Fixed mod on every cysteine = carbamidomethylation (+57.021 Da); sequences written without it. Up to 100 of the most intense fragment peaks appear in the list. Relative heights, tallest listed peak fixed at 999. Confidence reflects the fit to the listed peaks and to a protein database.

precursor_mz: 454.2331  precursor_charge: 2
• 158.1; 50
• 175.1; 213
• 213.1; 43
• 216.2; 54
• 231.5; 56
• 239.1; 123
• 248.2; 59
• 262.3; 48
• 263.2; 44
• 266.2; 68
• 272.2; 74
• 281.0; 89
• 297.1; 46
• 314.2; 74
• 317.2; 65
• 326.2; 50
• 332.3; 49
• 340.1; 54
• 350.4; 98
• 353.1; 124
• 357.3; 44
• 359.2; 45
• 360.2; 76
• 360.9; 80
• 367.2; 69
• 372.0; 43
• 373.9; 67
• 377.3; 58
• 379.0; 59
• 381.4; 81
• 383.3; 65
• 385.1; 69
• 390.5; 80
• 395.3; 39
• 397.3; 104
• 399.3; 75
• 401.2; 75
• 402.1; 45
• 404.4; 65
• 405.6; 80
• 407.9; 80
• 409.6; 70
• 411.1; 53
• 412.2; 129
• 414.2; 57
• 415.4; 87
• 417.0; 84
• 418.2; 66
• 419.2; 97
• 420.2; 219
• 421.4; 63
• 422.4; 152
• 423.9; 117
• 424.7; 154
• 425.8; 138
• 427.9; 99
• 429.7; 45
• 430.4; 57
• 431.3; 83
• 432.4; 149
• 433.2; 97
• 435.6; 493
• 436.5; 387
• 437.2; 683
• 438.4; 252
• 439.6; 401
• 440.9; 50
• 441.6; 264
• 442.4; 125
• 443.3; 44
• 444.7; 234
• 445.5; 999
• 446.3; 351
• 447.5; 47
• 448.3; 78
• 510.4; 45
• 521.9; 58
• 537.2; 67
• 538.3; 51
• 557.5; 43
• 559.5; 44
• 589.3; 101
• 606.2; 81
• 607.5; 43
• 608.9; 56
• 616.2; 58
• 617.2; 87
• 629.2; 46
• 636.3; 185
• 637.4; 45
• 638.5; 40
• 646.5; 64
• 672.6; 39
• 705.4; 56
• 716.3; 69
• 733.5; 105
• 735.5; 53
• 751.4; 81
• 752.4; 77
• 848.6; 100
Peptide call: RDVTSSSR
Conf.: 0.99
Modified residues: none | Chemical formula: C34H62N14O15 | Theoretical neutral mass: 906.4519 Da | Precursor error: -0.3 ppm | Bonds covered: 5 of 7 | Taxon: Homo sapiens | Precursor neutral mass: 906.452 Da
Explained peaks: 175.1 (y1) | 262.3 (y2) | 537.2 (y5) | 636.3 (y6) | 751.4 (y7) | 272.2 (b2) | 733.5 (b7) | 332.3 (y3-NH3) | 418.2 (y4-H2O) | 419.2 (y4-NH3) | 353.1 (b3-H2O) | 716.3 (b7-NH3) | 445.5 (parent-H2O++) | 637.4 (y6 isotope)

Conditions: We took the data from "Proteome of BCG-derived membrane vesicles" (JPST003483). Sample from Mycobacterium tuberculosis variant bovis BCG. Conditions of this sample: strain: BCG; material: membrane vesicles; extract: SDS-PAGE in-gel tryptic digest. Digestion: trypsin. MS used: LTQ Orbitrap Velos Pro. Fragment tolerance: 0.5 m/z.